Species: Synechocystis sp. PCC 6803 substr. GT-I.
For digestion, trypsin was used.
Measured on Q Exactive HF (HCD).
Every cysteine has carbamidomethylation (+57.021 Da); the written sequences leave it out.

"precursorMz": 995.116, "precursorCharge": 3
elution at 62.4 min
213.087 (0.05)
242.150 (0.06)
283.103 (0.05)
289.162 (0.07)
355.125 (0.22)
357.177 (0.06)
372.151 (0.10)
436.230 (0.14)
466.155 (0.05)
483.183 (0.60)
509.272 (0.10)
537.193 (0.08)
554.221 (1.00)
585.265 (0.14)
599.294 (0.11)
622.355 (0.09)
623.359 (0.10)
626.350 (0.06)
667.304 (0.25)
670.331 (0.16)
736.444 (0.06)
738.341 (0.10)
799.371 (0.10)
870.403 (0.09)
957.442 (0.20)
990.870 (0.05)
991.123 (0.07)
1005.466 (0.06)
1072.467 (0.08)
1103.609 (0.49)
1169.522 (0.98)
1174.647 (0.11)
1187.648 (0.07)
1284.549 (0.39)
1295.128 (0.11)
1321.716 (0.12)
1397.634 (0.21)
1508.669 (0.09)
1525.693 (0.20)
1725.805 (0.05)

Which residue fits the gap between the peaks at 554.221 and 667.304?
For a gap of 113.083, the match is leucine or isoleucine (L/I), with residue mass 113.084.

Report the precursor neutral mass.
A neutral mass of 2982.326 Da follows from (m/z − 1.00728) × 3.

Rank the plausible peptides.
- (-17.03)-QDQQALADYNQSIQLDPDSAEAYFNR, 99%

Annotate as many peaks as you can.
213.087: internal DP | 242.150: internal IQ | 289.162: y2 | 355.125: b3 | 357.177: internal QLD | 372.151: internal DQQ | 436.230: y3 | 466.155: b4-NH3 | 483.183: b4 | 537.193: b5-NH3 | 554.221: b5 | 585.265: y10++ | 599.294: y4 | 667.304: b6 | 670.331: y5 | 738.341: b7 | 799.371: y6 | 870.403: y7 | 957.442: y8 | 1072.467: y9 | 1169.522: y10 | 1284.549: y11 | 1397.634: y12 | 1508.669: y13-NH3 | 1525.693: y13 | 1725.805: y15

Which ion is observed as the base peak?
The peak at m/z 554.221 is assigned to b5, which represents the first 5 residues (QDQQA), charge 1+.